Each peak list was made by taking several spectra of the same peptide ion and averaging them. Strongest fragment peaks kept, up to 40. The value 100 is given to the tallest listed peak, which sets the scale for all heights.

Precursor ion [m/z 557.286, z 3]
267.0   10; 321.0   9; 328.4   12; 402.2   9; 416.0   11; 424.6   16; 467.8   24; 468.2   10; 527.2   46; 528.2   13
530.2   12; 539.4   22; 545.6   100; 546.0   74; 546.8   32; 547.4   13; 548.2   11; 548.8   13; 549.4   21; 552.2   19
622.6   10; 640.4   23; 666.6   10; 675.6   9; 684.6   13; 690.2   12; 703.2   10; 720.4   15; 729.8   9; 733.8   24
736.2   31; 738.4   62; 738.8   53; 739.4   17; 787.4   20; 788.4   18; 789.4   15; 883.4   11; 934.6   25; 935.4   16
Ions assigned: {"y_5": 527.2, "y_6": 640.4, "y_7": 787.4, "y_8": 934.6, "y_8++": 467.8, "y_12++": 703.2, "y_13++": 738.4, "b_7": 736.2, "b_8": 883.4, "b_12++": 684.6, "b_13++": 733.8, "y_5 13C": 528.2, "y_8 13C": 935.4}
Matches:
- GHANNLEFFLSHVGK (firm)
Modifications: none | Formula: C76H112N22O21 | Calculated mass: 1668.8372 Da | Matched intensity: 36% | Backbone bonds with an ion: 8 of 14 | Order taken from the database: G1-H2, N4-E7, S11-H12, G14-K15

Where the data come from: The origin of the sample is Danio rerio. Fragmentation used: CID. Fragment masses are of low resolution, good to about 0.5 m/z.